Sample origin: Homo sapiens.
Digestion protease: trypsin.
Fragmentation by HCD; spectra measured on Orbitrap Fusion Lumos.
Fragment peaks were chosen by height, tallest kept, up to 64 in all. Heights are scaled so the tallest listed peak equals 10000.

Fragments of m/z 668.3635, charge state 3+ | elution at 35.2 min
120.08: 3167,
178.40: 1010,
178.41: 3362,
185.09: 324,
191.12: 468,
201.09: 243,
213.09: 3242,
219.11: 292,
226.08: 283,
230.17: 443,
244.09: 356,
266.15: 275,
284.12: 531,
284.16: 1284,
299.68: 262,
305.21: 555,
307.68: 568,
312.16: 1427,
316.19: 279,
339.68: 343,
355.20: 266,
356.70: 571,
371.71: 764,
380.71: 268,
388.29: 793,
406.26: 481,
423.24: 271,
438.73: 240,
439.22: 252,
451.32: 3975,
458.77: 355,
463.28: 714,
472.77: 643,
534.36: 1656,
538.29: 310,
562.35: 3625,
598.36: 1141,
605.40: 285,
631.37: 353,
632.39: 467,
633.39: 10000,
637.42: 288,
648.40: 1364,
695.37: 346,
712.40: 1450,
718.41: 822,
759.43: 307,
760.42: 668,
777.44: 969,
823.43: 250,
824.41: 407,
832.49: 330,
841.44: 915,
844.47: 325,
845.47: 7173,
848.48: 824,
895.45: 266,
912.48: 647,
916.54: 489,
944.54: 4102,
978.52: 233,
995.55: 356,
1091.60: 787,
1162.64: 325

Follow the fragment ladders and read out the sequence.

The precursor's neutral mass is 2002.069 Da, given m/z 668.3635 and charge 3+.

In the y series, reading runs from the C-terminus and begins at water plus a proton (19.018):
y1 451.32: +432.30 = K(+304.21)
y2 598.36: +147.04 = M(+15.99)
y3 712.40: +114.04 = N
y4 841.44: +129.04 = E
y5 912.48: +71.04 = A
Spacing between the final y ion and MH+: 1090.60 = residues left unassigned

The b ions, taken from the N-terminus, build up from a proton (1.007):
b1 406.26: +405.25 = T with the terminal +304.21
b2 463.28: +57.02 = G
b3 562.35: +99.07 = V
b4 633.39: +71.04 = A
b6 845.47: +212.08 = maybe D + P; order not shown
b7 944.54: +99.07 = V
b8 1091.60: +147.06 = F
b9 1162.64: +71.04 = A

Putting the steps together: (tmtpro)-TGVA[gap 212.08]VFAENM(ox)K(tmtpro). This is not a full sequence.

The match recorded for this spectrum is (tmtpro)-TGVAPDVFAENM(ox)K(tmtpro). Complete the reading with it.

212.08: PD, 212.080 by calculation
Calculated mass 2002.069 Da; observed 2002.069 Da.

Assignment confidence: 99%
Peak annotations: 120.08 (Imm-F), 185.09 (internal-PD-CO), 191.12 (internal-FA-CO), 201.09 (internal-AE), 213.09 (internal-PD), 219.11 (internal-FA), 226.08 (internal-EN-H2O), 244.09 (internal-EN), 284.12 (internal-APD), 299.68 (y2++), 305.21 (intact tag), 312.16 (internal-PDV), 356.70 (y3++), 406.26 (b1+), 451.32 (y1+), 463.28 (b2+), 534.36 (a3+), 562.35 (b3+), 598.36 (y2+), 605.40 (a4+), 633.39 (b4+), 648.40 (y3-CH4SO+), 695.37 (y3-NH3+), 712.40 (y3+), 777.44 (y4-CH4SO+), 823.43 (y4-H2O+), 824.41 (y4-NH3+), 841.44 (y4+), 845.47 (b6+), 848.48 (y5-CH4SO+), 895.45 (y5-NH3+), 912.48 (y5+), 916.54 (a7+), 944.54 (b7+), 995.55 (y6-CH4SO+), 1091.60 (b8+), 1162.64 (b9+)